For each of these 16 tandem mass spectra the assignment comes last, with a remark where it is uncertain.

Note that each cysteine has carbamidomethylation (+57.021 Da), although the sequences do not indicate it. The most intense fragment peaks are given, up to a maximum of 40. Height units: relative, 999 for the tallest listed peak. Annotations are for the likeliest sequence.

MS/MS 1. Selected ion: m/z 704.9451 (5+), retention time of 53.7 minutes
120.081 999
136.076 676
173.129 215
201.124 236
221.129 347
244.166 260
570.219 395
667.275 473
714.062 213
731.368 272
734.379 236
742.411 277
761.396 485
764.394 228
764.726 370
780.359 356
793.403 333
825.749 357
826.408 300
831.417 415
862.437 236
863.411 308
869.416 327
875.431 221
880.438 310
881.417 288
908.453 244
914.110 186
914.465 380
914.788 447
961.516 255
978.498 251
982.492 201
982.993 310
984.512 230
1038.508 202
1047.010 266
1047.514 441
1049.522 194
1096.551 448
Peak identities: {"244.166": "y2", "1049.522": "y9", "869.416": "y14++", "982.492": "y16++", "1047.010": "y17++", "1096.551": "y18++", "731.368": "y18+++", "764.394": "y19+++", "793.403": "y20+++", "831.417": "y21+++", "880.438": "y22+++", "914.110": "y23+++", "570.219": "b5", "667.275": "b6", "780.359": "b7", "881.417": "b8", "1038.508": "y17-NH3++", "173.129": "int(SL-CO)", "201.124": "int(SL)", "120.081": "immonium F", "136.076": "immonium Y", "764.726": "y19+++ M+1", "982.993": "y16++ M+1", "1047.514": "y17++ M+1"}
Hits:
1. YGFSDPLTFNSVVELINHYHHESLAQYNPK at M+1 [0.60]
2. YGFSDPLTFN(+0.98)SVVELINHYHHESLAQYNPK [0.30]
The 1 Da shift has two readings: isotope or deamidation.

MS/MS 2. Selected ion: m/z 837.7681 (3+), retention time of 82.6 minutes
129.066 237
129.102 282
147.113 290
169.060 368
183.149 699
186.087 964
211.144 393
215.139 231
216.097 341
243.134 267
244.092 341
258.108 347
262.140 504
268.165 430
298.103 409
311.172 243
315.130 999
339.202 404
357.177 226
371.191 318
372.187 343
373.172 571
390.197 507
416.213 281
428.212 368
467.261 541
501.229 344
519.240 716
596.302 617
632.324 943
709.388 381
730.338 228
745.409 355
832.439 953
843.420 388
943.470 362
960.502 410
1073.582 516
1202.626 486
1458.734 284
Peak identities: {"147.113": "y1", "262.140": "y2", "390.197": "y3", "519.240": "y4", "632.324": "y5", "745.409": "y6", "832.439": "y7", "960.502": "y8", "1073.582": "y9", "1202.626": "y10", "1458.734": "y13", "186.087": "b2", "315.130": "b3", "428.212": "b4", "730.338": "b7", "843.420": "b8", "129.102": "y1-H2O", "372.187": "y3-H2O", "373.172": "y3-NH3", "501.229": "y4-H2O", "943.470": "y8-NH3", "169.060": "b2-NH3", "298.103": "b3-NH3", "129.066": "int(GA)", "183.149": "int(LP-CO)", "211.144": "int(LP)", "215.139": "int(EL-CO)", "216.097": "int(SQ)", "243.134": "int(EL)", "244.092": "int(NE)", "258.108": "int(QE)", "268.165": "int(PLG)", "339.202": "int(QLP)", "357.177": "int(NEL)", "371.191": "int(QEL)", "416.213": "int(LSSQ)", "467.261": "int(PLGAQ)", "596.302": "int(PLGAQE)"}
Hits:
1. ANELSSQLPLGAQELQSILEQDK [0.99]
Molecular formula: C107H179N29O40; Calculated monoisotopic mass: 2510.2864 Da

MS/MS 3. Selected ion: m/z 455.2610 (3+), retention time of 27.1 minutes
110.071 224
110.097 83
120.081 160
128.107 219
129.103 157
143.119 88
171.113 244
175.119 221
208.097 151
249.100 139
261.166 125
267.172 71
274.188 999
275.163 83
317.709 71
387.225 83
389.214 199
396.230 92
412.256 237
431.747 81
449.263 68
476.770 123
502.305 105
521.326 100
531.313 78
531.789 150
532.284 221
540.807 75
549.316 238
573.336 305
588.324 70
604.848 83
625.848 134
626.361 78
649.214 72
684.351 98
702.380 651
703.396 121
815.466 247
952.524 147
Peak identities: {"175.119": "y1", "274.188": "y2", "389.214": "y3", "502.305": "y4", "573.336": "y5", "702.380": "y6", "815.466": "y7", "952.524": "y8", "476.770": "y8++", "604.848": "y10++", "412.256": "b3", "549.316": "b4", "275.163": "b4++", "396.230": "b6++", "431.747": "b7++", "531.789": "y9-H2O++", "267.172": "b2-NH3", "531.313": "b4-H2O", "532.284": "b4-NH3", "387.225": "b6-H2O++", "128.107": "a1", "449.263": "p-H2O+++", "110.071": "immonium H"}
Hits:
1. (+42.01)-LKQHIEAIDVR [0.99]
Molecular formula: C60H102N18O18; Calculated monoisotopic mass: 1362.7619 Da

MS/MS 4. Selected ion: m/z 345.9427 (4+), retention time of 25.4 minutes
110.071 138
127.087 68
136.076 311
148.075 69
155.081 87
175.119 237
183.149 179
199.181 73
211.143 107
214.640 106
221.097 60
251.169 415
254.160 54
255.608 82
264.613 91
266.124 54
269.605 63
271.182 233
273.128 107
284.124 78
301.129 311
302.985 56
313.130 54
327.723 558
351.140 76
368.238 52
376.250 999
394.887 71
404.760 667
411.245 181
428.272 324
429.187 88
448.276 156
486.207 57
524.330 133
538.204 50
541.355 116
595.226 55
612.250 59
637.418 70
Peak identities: {"175.119": "y1", "428.272": "y3", "214.640": "y3++", "541.355": "y4", "271.182": "y4++", "327.723": "y5++", "376.250": "y6++", "251.169": "y6+++", "404.760": "y7++", "448.276": "y8++", "301.129": "b2", "429.187": "b3", "486.207": "b4", "411.245": "y3-NH3", "524.330": "y4-NH3", "637.418": "y5-NH3", "612.250": "b6-H2O", "127.087": "int(GP-CO)", "155.081": "int(GP)", "183.149": "int(PI-CO)", "211.143": "int(PI)", "254.160": "int(PR)", "266.124": "int(HQ)", "110.071": "immonium H", "136.076": "immonium Y"}
Hits:
1. YHQGSGPILPRR [0.99]
Molecular formula: C61H97N21O16; Calculated monoisotopic mass: 1379.7422 Da

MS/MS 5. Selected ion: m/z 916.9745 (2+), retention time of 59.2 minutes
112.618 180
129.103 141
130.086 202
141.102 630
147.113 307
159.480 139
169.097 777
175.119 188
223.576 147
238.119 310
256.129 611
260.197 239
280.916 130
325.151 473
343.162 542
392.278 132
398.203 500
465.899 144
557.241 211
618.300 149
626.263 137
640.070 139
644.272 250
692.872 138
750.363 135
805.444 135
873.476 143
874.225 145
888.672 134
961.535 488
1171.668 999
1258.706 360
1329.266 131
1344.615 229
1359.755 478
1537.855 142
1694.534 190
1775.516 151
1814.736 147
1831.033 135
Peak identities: {"147.113": "y1", "260.197": "y2", "805.444": "y8", "961.535": "y10", "1171.668": "y12", "1258.706": "y13", "1359.755": "y14", "169.097": "b2", "256.129": "b3", "343.162": "b4", "129.103": "y1-H2O", "130.086": "y1-NH3", "238.119": "b3-H2O", "325.151": "b4-H2O", "557.241": "b6-H2O", "644.272": "b7-H2O", "141.102": "a2"}
Hits:
1. PASSMTSPLGVNSSASVIK [0.99]
Molecular formula: C77H133N21O28S; Calculated monoisotopic mass: 1831.9350 Da

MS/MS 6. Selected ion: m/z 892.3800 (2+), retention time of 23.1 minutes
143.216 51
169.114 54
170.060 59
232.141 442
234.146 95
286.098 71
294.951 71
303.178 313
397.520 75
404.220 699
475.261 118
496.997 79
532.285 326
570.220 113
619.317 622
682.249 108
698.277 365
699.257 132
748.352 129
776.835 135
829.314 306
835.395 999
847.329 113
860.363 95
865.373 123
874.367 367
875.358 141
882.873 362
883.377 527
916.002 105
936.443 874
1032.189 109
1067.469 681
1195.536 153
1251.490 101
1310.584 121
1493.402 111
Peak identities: {"232.141": "y2", "303.178": "y3", "404.220": "y4", "475.261": "y5", "532.285": "y6", "619.317": "y7", "748.352": "y8", "835.395": "y9", "936.443": "y10", "1067.469": "y11", "1195.536": "y12", "776.835": "y15++", "847.329": "b7", "1251.490": "b11", "570.220": "b5-H2O", "698.277": "b6-H2O", "699.257": "b6-NH3", "829.314": "b7-H2O", "882.873": "p-H2O++", "883.377": "p-NH3++"}
Hits:
1. ETENNQMTSESGATAGR at M+1 [0.90]
Molecular formula: C67H111N23O32S; Calculated monoisotopic mass: 1781.7486 Da

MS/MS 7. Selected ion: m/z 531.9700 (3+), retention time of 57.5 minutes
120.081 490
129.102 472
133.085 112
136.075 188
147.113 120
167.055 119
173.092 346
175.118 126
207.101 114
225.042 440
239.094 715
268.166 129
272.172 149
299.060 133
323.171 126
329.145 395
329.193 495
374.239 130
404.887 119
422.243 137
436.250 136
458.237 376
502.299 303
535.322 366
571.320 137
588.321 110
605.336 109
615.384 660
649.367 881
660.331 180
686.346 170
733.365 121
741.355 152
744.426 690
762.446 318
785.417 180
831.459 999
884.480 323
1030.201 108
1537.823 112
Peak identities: {"147.113": "y1", "374.239": "y3", "502.299": "y4", "615.384": "y5", "744.426": "y6", "831.459": "y7", "268.166": "b3", "436.250": "b5", "535.322": "b6", "649.367": "b7", "762.446": "b8", "129.102": "y1-H2O", "323.171": "int(PGPA)", "422.243": "int(PGPAV)"}
Hits:
1. LPGPAVNLSEIQNIK at M+1 [0.90]
Molecular formula: C71H121N19O22; Calculated monoisotopic mass: 1591.8934 Da

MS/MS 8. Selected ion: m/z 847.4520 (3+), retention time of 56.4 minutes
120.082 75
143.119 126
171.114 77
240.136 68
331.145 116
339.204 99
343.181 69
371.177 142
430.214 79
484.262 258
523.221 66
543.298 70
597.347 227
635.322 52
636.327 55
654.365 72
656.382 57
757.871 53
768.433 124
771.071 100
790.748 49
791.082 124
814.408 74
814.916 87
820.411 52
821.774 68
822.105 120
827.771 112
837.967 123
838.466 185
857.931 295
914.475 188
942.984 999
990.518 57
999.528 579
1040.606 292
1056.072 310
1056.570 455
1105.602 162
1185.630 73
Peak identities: {"757.871": "y12++", "814.408": "y13++", "857.931": "y14++", "914.475": "y15++", "942.984": "y16++", "999.528": "y17++", "1056.072": "y18++", "1105.602": "y19++", "790.748": "y20+++", "171.114": "b2", "331.145": "b3", "430.214": "b4", "543.298": "b5", "656.382": "b6", "990.518": "y17-H2O++", "143.119": "a2", "791.082": "y20+++ M+1", "814.916": "y13++ M+1", "1056.570": "y18++ M+1"}
Hits:
1. GICVLLGISLEDTQKELEHMVR [0.90]
Molecular formula: C109H186N30O35S2; Calculated monoisotopic mass: 2539.3138 Da

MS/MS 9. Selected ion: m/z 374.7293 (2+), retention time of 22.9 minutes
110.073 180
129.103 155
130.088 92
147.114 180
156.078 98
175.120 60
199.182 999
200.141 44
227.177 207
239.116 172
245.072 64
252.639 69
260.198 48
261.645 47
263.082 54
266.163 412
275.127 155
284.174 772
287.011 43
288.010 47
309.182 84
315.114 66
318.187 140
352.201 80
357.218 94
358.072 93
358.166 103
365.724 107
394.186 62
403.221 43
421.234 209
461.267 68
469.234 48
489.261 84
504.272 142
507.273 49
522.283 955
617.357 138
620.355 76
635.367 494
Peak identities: {"147.114": "y1", "284.174": "y2", "421.234": "y3", "522.283": "y4", "261.645": "y4++", "635.367": "y5", "318.187": "y5++", "227.177": "b2", "129.103": "y1-H2O", "130.088": "y1-NH3", "266.163": "y2-H2O", "403.221": "y3-H2O", "504.272": "y4-H2O", "252.639": "y4-H2O++", "617.357": "y5-H2O", "309.182": "y5-H2O++", "199.182": "a2", "365.724": "p-H2O++", "239.116": "int(TH)", "275.127": "int(HH)", "352.201": "int(LTH)", "489.261": "int(LTHH)", "110.073": "immonium H"}
Hits:
1. LLTHHK [0.99]
Molecular formula: C34H57N11O8; Calculated monoisotopic mass: 747.4392 Da

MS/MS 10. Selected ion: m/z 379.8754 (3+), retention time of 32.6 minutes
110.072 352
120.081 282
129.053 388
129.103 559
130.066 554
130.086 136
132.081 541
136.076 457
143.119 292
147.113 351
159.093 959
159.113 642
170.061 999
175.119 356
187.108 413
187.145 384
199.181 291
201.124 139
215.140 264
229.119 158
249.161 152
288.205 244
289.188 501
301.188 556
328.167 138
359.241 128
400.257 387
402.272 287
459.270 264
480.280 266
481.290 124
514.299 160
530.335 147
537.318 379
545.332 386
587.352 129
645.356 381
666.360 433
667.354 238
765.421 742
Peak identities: {"147.113": "y1", "301.188": "y3", "400.257": "y4", "537.318": "y5", "666.360": "y6", "765.421": "y7", "129.103": "y1-H2O", "130.086": "y1-NH3", "110.072": "immonium H", "159.093": "immonium W"}
Hits:
1. WSVVEHVGPK [0.99]
Molecular formula: C53H80N14O14; Calculated monoisotopic mass: 1136.5978 Da

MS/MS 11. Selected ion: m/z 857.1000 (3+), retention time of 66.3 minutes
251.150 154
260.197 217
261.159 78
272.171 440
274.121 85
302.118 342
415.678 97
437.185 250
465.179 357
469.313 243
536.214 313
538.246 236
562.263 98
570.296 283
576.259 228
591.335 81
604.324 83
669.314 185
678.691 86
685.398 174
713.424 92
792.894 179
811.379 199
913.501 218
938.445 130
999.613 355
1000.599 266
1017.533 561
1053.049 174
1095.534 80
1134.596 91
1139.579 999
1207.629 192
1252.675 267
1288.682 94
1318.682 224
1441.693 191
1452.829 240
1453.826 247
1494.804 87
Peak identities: {"1139.579": "y10", "570.296": "y10++", "1252.675": "y11", "1494.804": "y13", "1017.533": "y18++", "1053.049": "y19++", "1134.596": "y20++", "302.118": "b2", "465.179": "b3", "536.214": "b4", "274.121": "a2", "437.185": "a3", "261.159": "int(IF)"}
Hits:
1. (+42.01)-MQYAPNTQVEILPQGHESPIFK [0.90]
Molecular formula: C116H177N29O35S; Calculated monoisotopic mass: 2568.2683 Da

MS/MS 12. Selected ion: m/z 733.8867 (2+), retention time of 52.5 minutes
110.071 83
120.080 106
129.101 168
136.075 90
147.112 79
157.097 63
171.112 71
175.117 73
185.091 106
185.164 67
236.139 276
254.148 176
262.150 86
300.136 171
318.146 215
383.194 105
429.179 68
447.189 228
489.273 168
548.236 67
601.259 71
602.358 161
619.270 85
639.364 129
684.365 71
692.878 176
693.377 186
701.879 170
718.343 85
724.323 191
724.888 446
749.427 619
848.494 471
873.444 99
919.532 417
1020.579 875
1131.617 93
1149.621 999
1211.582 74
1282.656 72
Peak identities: {"175.117": "y1", "262.150": "y2", "489.273": "y4", "602.358": "y5", "749.427": "y6", "848.494": "y7", "919.532": "y8", "1020.579": "y9", "1149.621": "y10", "639.364": "y11++", "318.146": "b2", "447.189": "b3", "548.236": "b4", "619.270": "b5", "718.343": "b6", "1131.617": "y10-H2O", "254.148": "b2-CH4SO", "300.136": "b2-H2O", "383.194": "b3-CH4SO", "429.179": "b3-H2O", "601.259": "b5-H2O", "701.879": "p-CH4SO++", "171.112": "int(AV)", "120.080": "immonium F"}
Hits:
1. (+42.01)-M(+15.99)KETAVFINISR [0.99]
Molecular formula: C64H107N17O20S; Calculated monoisotopic mass: 1465.7599 Da

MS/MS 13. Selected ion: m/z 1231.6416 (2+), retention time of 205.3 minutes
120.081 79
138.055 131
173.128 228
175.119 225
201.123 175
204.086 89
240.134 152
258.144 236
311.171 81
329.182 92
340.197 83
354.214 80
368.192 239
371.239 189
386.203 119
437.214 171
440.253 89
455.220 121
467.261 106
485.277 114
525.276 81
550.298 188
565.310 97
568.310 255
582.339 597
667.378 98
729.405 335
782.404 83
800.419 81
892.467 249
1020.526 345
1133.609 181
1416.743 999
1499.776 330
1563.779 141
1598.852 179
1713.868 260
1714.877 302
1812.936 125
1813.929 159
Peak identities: {"175.119": "y1", "371.239": "y3", "582.339": "y5", "729.405": "y6", "892.467": "y7", "1020.526": "y8", "1133.609": "y9", "1416.743": "y11", "1563.779": "y12", "201.123": "b2", "258.144": "b3", "329.182": "b4", "386.203": "b5", "800.419": "b9", "354.214": "y3-NH3", "565.310": "y5-NH3", "1499.776": "y12-CH4SO", "1598.852": "y13-CH4SO", "1713.868": "y14-CH4SO", "1812.936": "y15-CH4SO", "240.134": "b3-H2O", "311.171": "b4-H2O", "368.192": "b5-H2O", "455.220": "b6-H2O", "568.310": "b7-H2O", "667.378": "b8-H2O", "173.128": "a2", "120.081": "immonium F", "1714.877": "y14-CH4SO M+1", "1813.929": "y15-CH4SO M+1"}
Hits:
1. TVGAGSLVDVM(+15.99)PWLQYFPNPVR [0.99]
Molecular formula: C114H172N28O31S; Calculated monoisotopic mass: 2461.2464 Da

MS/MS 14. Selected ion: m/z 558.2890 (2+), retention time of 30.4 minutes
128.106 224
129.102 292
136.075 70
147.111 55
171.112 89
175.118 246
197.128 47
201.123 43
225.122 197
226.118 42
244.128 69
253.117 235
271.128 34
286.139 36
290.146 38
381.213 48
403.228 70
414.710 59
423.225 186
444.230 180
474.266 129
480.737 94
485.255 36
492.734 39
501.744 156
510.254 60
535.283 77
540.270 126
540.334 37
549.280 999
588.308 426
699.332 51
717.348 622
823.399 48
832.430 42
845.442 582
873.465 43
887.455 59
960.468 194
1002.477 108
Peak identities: {"175.118": "y1", "290.146": "y2", "403.228": "y3", "474.266": "y4", "588.308": "y5", "717.348": "y6", "845.442": "y7", "423.225": "y7++", "960.468": "y8", "480.737": "y8++", "271.128": "b2", "699.332": "y6-H2O", "414.710": "y7-NH3++", "253.117": "b2-H2O", "381.213": "b3-H2O", "510.254": "b4-H2O", "128.106": "a1", "549.280": "p-H2O++", "244.128": "int(DK)"}
Hits:
1. (+42.01)-LDKENALDR [0.50]
2. (+42.01)-LDKENAIDR [0.50]
Mass alone cannot separate the I and L versions.

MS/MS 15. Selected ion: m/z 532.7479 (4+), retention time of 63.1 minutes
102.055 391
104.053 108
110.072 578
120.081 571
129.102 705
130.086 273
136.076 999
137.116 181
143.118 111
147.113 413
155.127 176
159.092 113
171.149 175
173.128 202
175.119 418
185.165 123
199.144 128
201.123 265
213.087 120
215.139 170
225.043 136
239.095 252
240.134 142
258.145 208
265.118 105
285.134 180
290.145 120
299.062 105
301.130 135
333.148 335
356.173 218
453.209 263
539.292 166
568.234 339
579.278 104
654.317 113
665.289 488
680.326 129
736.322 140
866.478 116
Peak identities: {"147.113": "y1", "680.326": "y5", "356.173": "b3", "129.102": "y1-H2O", "130.086": "y1-NH3", "258.145": "y2-H2O", "102.055": "immonium E", "110.072": "immonium H", "120.081": "immonium F", "136.076": "immonium Y"}
Hits:
1. AFHYESNNDLEKQEFEK [0.60]
2. another sequence or form [0.40]

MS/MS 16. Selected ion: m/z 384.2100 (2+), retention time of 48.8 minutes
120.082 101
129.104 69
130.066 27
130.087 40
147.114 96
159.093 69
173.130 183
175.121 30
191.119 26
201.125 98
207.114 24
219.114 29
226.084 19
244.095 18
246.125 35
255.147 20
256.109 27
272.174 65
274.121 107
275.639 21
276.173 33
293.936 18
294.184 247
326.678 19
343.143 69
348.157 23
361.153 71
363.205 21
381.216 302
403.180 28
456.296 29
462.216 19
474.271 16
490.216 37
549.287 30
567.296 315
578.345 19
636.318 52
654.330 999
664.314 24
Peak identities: {"147.114": "y1", "294.184": "y2", "381.216": "y3", "567.296": "y4", "654.330": "y5", "201.125": "b2", "129.104": "y1-H2O", "130.087": "y1-NH3", "276.173": "y2-H2O", "363.205": "y3-H2O", "549.287": "y4-H2O", "275.639": "y4-NH3++", "636.318": "y5-H2O", "173.130": "a2", "246.125": "int(SW-CO)", "256.109": "int(SW-H2O)", "274.121": "int(SW)", "343.143": "int(SWS-H2O)", "361.153": "int(SWS)", "120.082": "immonium F", "159.093": "immonium W"}
Hits:
1. ISWSFK [0.99]
Molecular formula: C38H54N8O9; Calculated monoisotopic mass: 766.4014 Da

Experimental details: Origin (species): Homo sapiens. Enzymatic digestion was performed using trypsin. Fragmentation = HCD.